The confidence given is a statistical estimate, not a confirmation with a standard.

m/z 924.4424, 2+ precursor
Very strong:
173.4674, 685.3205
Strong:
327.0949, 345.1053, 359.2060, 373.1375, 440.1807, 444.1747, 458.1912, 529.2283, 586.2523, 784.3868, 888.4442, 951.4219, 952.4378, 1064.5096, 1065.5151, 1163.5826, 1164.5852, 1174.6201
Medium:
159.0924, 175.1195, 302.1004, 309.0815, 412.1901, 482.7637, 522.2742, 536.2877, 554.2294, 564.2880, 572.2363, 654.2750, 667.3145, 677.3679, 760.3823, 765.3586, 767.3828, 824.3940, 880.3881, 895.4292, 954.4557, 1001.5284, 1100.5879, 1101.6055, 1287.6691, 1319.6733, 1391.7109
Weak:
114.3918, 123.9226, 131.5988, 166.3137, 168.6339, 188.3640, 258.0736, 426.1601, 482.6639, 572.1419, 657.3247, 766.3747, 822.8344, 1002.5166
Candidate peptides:
1) (+27.99)-NDSLAGVVIADNEYPSR	0.90
Intensity explained: 55%
Bond coverage: 13 of 16
Species: Homo sapiens
Order taken from the database: N1-D2, N12-E13, P15-S16
Peak identities: 685.32: b7, 586.25: b6, 1164.59: y10 iso1, 327.09: b3-H2O, 1065.52: b11-H2O, 1064.51: y9, 1163.58: y10, 951.42: y8, 529.23: b5, 440.18: b4-H2O, 345.11: b3, 359.21: y3, 458.19: b4, 784.39: b8, 880.39: y7, 1319.67: y12, 522.27: y4, 765.36: y6, 667.31: b7-H2O, 175.12: y1, 258.07: b2, 766.37: b8-H2O, 657.32: a7

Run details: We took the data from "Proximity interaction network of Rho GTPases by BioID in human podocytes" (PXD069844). The sample is from Homo sapiens. Experimental condition: material: immortalized podocytes, streptavidin pulldown; treatment: BioID bait Rac1; genotype: wild type. Proteolysis was carried out with trypsin. Which instrument? Orbitrap Fusion.